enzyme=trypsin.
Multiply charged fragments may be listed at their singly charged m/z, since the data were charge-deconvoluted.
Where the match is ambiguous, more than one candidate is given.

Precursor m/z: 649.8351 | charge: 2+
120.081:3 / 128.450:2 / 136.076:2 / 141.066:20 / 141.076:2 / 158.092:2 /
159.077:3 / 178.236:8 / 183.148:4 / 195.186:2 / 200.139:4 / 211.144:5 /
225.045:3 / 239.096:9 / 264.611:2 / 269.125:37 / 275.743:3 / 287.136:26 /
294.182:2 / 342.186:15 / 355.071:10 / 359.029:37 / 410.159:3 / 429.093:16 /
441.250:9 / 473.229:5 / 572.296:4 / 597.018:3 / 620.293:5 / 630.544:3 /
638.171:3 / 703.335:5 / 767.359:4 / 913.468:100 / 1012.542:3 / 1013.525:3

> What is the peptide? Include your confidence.
- GTQVPIMMFFK (almost certain, 99%)

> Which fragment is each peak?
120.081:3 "imm F" / 128.450:2 "?" / 136.076:2 "?" / 141.066:20 "b2-H2O" / 141.076:2 "?" / 158.092:2 "?" /
159.077:3 "b2" / 178.236:8 "?" / 183.148:4 "int PI-CO" / 195.186:2 "?" / 200.139:4 "?" / 211.144:5 "int PI" /
225.045:3 "?" / 239.096:9 "?" / 264.611:2 "?" / 269.125:37 "b3-H2O" / 275.743:3 "?" / 287.136:26 "b3" /
294.182:2 "y2" / 342.186:15 "int PIM" / 355.071:10 "?" / 359.029:37 "?" / 410.159:3 "int MMF" / 429.093:16 "?" /
441.250:9 "y3" / 473.229:5 "int PIMM" / 572.296:4 "y4" / 597.018:3 "?" / 620.293:5 "int PIMMF" / 630.544:3 "?" /
638.171:3 "?" / 703.335:5 "y5" / 767.359:4 "int PIMMFF" / 913.468:100 "y7" / 1012.542:3 "y8" / 1013.525:3 "?"

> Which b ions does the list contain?
b2 and b3.

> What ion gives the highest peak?
The annotation at m/z 913.468 is y7, which stands for the last 7 residues (PIMMFFK), charge 1+.